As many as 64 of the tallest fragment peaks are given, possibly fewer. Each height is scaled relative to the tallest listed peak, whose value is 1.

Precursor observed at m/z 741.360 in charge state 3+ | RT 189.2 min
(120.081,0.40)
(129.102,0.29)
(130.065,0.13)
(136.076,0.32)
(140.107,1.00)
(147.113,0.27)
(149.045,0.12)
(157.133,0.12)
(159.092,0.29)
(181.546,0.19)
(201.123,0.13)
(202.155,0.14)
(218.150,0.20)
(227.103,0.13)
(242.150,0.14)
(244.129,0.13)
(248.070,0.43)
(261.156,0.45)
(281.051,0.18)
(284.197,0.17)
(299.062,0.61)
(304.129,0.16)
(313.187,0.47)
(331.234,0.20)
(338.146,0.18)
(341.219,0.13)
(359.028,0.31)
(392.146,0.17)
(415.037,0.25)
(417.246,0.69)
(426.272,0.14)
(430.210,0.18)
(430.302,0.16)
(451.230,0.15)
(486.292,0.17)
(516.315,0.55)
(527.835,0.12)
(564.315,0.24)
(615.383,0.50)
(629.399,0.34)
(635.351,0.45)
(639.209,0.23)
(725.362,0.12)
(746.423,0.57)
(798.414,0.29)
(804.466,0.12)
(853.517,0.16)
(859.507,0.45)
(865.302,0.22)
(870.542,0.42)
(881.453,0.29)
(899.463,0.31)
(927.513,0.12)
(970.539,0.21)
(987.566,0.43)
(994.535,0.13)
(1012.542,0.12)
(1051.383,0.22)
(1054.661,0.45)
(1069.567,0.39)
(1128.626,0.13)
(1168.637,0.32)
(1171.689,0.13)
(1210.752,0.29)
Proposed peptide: SC(+57.02)FEDPEWK(+56.03)QLMGQVLAK [90%]
Modifications: carbamidomethylation on C2 and propionylation on K9
Share of listed intensity explained: 36%
From protein: Myb-binding protein 1A (MYBBP1A, Q9BQG0)
Protein's organism: Homo sapiens
Measured neutral mass: 2221.058 Da
Explained peaks:
| m/z | ion |
|---|---|
| 120.081 | F immonium |
| 129.102 | y1-H2O |
| 147.113 | y1 |
| 159.092 | W immonium |
| 201.123 | y2-NH3 |
| 218.150 | y2 |
| 248.070 | b2 |
| 284.197 | int(VLA) |
| 331.234 | y3 |
| 341.219 | int(QVL) |
| 392.146 | int(FED) |
| 426.272 | int(K(+56.03)QL) |
| 430.210 | int(QLMG) |
| 430.302 | y4 |
| 615.383 | y6 |
| 639.209 | b5 |
| 725.362 | int(PEWK(+56.03)Q) |
| 746.423 | y7 |
| 859.507 | y8 |
| 865.302 | b7 |
| 970.539 | y9-NH3 |
| 987.566 | y9 |
| 1051.383 | b8 |
| 1171.689 | y10 |

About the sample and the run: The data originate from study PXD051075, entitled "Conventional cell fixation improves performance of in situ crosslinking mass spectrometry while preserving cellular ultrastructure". Species listed for the study: Escherichia coli and Homo sapiens. The sample: strain: A549; material: cells; treatment: no fixation; dose: 1 mM labeling reagent; time: 30 min labeling; medium: Ham's F-12K with 10% FBS. Proteins were proteolysed with trypsin. How were the spectra acquired? On Orbitrap Eclipse, using HCD.